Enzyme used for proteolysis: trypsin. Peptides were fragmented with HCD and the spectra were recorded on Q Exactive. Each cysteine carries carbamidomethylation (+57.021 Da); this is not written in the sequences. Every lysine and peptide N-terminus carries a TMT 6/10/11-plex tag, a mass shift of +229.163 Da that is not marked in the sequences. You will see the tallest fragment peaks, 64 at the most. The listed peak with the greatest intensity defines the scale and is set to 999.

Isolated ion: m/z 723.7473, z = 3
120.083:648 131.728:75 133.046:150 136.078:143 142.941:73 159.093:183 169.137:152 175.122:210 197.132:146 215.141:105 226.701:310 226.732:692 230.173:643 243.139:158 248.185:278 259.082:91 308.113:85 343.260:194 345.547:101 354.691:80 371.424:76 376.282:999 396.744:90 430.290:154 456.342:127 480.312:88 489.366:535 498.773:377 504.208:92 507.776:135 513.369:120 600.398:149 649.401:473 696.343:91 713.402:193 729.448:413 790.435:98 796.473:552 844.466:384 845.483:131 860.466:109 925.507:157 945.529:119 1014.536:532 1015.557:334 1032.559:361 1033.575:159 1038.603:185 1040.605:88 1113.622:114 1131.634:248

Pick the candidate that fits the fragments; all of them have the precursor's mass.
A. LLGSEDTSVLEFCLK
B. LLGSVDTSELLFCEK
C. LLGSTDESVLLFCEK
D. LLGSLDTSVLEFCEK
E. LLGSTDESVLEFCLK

LLGSEDTSVLEFCLK, labeled A.

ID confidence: 99%
Annotation: 120.083: Imm-F, 133.046: Imm-C(cam), 215.141: int(LE-CO), 230.173: cleaved tag, 243.139: int(LE), 308.113: int(FC), 343.260: b1, 376.282: y1, 456.342: b2, 489.366: y2, 513.369: b3, 600.398: b4, 649.401: y3, 729.448: b5, 796.473: y4, 844.466: b6, 845.483: b6 13C, 925.507: y5, 945.529: b7, 1014.536: b8-H2O, 1032.559: b8, 1033.575: b8 13C, 1038.603: y6, 1113.622: b9-H2O, 1131.634: b9